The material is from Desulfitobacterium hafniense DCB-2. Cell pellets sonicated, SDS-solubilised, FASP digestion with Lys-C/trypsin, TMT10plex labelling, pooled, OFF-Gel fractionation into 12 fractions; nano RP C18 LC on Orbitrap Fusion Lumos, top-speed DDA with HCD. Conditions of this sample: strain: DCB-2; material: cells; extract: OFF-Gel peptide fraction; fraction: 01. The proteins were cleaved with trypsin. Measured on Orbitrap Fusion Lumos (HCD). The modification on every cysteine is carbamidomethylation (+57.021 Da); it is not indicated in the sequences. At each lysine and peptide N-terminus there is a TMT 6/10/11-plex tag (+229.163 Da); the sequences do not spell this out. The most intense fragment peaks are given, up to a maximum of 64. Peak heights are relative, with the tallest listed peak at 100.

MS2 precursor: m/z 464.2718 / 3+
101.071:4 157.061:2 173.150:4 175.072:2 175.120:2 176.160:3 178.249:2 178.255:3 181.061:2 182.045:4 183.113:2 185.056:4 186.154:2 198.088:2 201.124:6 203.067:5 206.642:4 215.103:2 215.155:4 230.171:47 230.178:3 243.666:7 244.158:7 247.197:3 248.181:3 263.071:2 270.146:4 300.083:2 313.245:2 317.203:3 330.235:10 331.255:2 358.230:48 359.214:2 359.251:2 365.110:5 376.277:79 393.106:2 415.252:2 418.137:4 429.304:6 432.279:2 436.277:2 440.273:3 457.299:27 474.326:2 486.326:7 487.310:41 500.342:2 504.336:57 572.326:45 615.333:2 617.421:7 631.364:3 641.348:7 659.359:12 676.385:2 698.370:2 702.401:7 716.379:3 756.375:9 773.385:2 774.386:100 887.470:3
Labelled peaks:
imm. Q	101.071
internal-DS-CO	175.072
internal-DS-H2O	185.056
internal-DS	203.067
internal-VD	215.103
cleaved tag	230.171
y2-NH3(2+)	244.158
a1	330.235
b1	358.230
y1-NH3	359.251
y1	376.277
a2	429.304
b2-NH3	440.273
b2	457.299
y2-H2O	486.326
y2-NH3	487.310
y2	504.336
b3	572.326
y3	617.421
a4	631.364
b4-H2O	641.348
b4	659.359
b5-H2O	756.375
b5	774.386
b6	887.470
Top hit: QVDSDLQK (0.99)
Mods: only the fixed ones | Explained intensity: 83% | Cleavages seen: 7 of 7 | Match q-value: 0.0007 | From protein: DUF1232 domain-containing protein (Dhaf_0867, B8FX44) | Position in protein: 122-129 | Organism: Desulfitobacterium hafniense | Precursor neutral mass: 1389.794 Da | Order not fixed by the main ion series: none